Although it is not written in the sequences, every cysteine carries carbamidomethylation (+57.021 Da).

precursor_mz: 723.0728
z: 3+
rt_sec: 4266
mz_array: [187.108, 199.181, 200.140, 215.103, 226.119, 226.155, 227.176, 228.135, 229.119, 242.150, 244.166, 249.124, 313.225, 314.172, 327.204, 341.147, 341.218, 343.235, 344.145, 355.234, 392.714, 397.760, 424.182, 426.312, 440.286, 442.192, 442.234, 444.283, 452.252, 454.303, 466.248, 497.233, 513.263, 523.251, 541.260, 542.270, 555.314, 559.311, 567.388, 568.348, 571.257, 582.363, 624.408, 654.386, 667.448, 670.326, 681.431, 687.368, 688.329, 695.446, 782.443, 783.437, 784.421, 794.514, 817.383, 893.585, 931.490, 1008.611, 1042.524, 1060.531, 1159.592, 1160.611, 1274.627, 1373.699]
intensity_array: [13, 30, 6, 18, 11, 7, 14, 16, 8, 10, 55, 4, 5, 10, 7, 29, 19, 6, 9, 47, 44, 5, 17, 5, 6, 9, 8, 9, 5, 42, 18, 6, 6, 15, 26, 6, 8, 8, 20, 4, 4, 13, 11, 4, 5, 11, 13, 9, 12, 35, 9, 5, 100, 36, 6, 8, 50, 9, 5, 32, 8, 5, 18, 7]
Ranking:
  IIQVIGAVVDVEFPQDTVPK | 99%
Modified residues: none
Calculated monoisotopic mass: 2166.1936 Da
Intensity explained: 84%
Protein: ATP synthase subunit beta (atpD, Q7NA94)
Peak annotations: 187.108 int(VD-28) | 199.181 a2 | 200.140 int(QV-28) | 215.103 int(VD) | 226.119 int(PQ) | 226.155 y2-18 | 227.176 b2 | 228.135 int(QV) | 229.119 int(VE) | 242.150 int(IQ) | 244.166 y2 | 314.172 int(VVD) | 327.204 int(GAVV) | 341.147 int(PQD) | 341.218 int(IQV) | 343.235 y3 | 344.145 int(DVE) | 355.234 b3 | 392.714 y7^2 | 426.312 a4 | 442.192 int(PQDT) | 444.283 y4 | 454.303 b4 | 466.248 y8^2 | 541.260 int(PQDTV) | 542.270 int(PQDTV) isotope | 559.311 y5 | 567.388 b5 | 624.408 b6 | 667.448 a7 | 687.368 y6 | 695.446 b7 | 784.421 y7 | 794.514 b8 | 893.585 b9 | 931.490 y8 | 1008.611 b10 | 1042.524 y9-18 | 1060.531 y9 | 1159.592 y10 | 1160.611 y10 isotope | 1274.627 y11 | 1373.699 y12

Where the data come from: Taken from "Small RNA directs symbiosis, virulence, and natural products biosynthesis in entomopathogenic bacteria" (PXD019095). The material is from Photorhabdus laumondii. Digestion: trypsin. Measurements were performed with Q Exactive as the instrument.